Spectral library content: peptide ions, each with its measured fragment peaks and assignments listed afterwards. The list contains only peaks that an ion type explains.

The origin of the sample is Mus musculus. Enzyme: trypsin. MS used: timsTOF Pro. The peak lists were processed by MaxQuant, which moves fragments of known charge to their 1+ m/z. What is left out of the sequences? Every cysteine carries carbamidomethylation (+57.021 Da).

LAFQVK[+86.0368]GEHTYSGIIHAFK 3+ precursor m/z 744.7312
460.252:2 [b4]
502.275:3 [y4]
559.325:4 [b5]
773.457:6 [b6]
785.464:2 [y7]
828.428:2 [y14-18^2+]
1015.525:2 [y17-18^2+]
1136.601:3 [y10]
1441.728:1 [y13-18]
1459.727:7 [y13]
1673.860:29 [y14]
1772.927:20 [y15]
1900.988:17 [y16]
2048.055:57 [y17]
2119.088:14 [y18]
2232.179:100 [prec]
Assignment confidence: fairly high, 90%

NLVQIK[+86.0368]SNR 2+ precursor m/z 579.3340
200.138:3 [a2]
228.134:10 [b2]
299.207:1 [a3]
327.201:9 [b3]
376.193:3 [y3]
416.237:2 [y6^2+]
455.259:5 [b4]
456.278:3 [internal QIK[+86.0368]]
457.256:3 [y7-17^2+]
568.346:2 [b5]
590.323:30 [y4]
685.393:3 [y5-18]
703.407:37 [y5]
754.480:1 [a6]
782.475:4 [b6]
813.457:1 [y6-18]
814.442:6 [y6-17]
831.465:100 [y6]
913.504:7 [y7-17]
930.533:87 [y7]
1043.616:3 [y8]
1157.657:36 [prec]
Assignment confidence: fairly high, 90%